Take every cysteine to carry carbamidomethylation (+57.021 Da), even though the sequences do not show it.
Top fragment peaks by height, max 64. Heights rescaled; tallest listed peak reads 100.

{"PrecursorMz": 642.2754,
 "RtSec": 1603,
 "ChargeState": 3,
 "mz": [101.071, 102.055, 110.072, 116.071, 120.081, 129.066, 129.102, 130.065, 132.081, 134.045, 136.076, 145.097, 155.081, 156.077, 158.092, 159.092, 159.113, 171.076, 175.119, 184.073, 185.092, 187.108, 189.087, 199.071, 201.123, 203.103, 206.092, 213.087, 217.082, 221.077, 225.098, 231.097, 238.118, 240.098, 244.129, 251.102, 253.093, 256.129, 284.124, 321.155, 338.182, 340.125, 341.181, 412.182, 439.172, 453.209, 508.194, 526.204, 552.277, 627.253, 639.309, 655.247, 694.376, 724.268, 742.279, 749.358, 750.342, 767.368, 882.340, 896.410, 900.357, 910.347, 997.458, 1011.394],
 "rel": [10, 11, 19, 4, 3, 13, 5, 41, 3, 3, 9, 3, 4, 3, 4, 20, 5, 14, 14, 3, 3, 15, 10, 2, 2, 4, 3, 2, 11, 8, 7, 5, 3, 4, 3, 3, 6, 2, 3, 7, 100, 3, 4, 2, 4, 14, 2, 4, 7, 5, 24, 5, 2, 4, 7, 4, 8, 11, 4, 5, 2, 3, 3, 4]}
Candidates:
1. TDWDHSWTEQSVDYR (secure)
Modifications: none
Protein's organism: Homo sapiens
Precursor neutral mass: 1923.804 Da
Order not shown by the fragments: T1-D2, W3-H5
Interpreted peaks:
mz,ion
101.071,Q immonium
102.055,E immonium
110.072,H immonium
136.076,Y immonium
158.092,y1-NH3
159.092,W immonium
159.113,internal-SV-CO
175.119,y1
187.108,internal-SV
189.087,a2
199.071,b2-H2O
203.103,internal-TE-CO
213.087,internal-TE-H2O
217.082,b2
225.098,internal-HS
231.097,internal-TE
253.093,internal-DH
321.155,y2-NH3
338.182,y2
340.125,internal-DHS
439.172,internal-WDH
453.209,y3
526.204,internal-WDHS
552.277,y4
627.253,a5
639.309,y5
655.247,b5
724.268,b6-H2O
742.279,b6
749.358,y6-H2O
750.342,y6-NH3
767.368,y6
896.410,y7
910.347,b7-H2O
997.458,y8
1011.394,b8-H2O

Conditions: The biological source of the sample is Homo sapiens. Conditions of this sample: strain: EBV-transformed B-lymphoblastoid cell line; material: cells; medium: RPMI with 10% fetal calf serum; extract: HLA-DQ bound peptides, anti-DQ affinity purification and acid elution; method: nano-LC C18, Q Exactive data-dependent acquisition, positive mode. MS/MS fragmentation: HCD.